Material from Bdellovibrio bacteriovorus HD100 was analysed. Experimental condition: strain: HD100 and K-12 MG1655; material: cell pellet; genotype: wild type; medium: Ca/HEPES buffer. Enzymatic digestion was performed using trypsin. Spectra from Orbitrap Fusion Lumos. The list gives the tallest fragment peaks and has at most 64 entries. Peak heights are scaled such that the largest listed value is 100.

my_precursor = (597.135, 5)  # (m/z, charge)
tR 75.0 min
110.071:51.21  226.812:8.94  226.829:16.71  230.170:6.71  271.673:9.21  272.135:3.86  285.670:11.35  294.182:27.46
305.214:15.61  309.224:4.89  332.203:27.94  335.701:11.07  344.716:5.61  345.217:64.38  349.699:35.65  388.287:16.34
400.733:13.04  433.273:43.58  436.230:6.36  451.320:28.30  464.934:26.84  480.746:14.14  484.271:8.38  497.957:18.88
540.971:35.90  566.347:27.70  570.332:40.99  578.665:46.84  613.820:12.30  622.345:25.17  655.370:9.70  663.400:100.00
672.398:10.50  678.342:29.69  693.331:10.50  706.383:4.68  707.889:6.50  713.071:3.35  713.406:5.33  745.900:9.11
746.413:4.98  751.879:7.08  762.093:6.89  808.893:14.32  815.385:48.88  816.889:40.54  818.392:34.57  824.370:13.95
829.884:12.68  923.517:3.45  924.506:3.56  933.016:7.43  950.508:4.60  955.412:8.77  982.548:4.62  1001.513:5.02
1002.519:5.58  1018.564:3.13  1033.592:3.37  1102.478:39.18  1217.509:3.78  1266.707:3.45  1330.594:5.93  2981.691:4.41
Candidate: [+304.2071]-QHQFDK[+304.2071]VELMVFAHPDK[+304.2071] (99%)
Calculated monoisotopic mass: 2980.6415 Da; Bond coverage: 15 of 16; From protein: Serine--tRNA ligase (serS, Q6MRK1); Location: 285-301; Protein's organism: Bdellovibrio bacteriovorus; Measured neutral mass: 2980.639 Da; Stretches of unproven order: F12-A13
Fragment annotation: 110.07 = immonium H; 285.67 = b2++; 305.21 = whole tag; 332.20 = y3++; 349.70 = b3++; 400.73 = y4++; 433.27 = b1; 451.32 = y1; 464.93 = b6+++; 480.75 = b5++; 497.96 = b7+++; 540.97 = b8+++; 566.35 = y2; 570.33 = b2; 578.67 = b9+++; 622.35 = b10+++; 655.37 = b11+++; 663.40 = y3; 713.07 = y13+++; 713.41 = y13+++ iso1; 745.90 = y10++; 762.09 = y14+++; 924.51 = b10-NH3++; 933.02 = b10++; 982.55 = b11++; 1018.56 = y6
Another precursor seems to contribute: [+304.2071]-RLDFMMQEFNR, charge 3, m/z 597.64; its peaks: 436.23 = y3; 693.33 = y5; 824.37 = y6; 955.41 = y7; 1102.48 = y8; 1217.51 = y9; 1330.59 = y10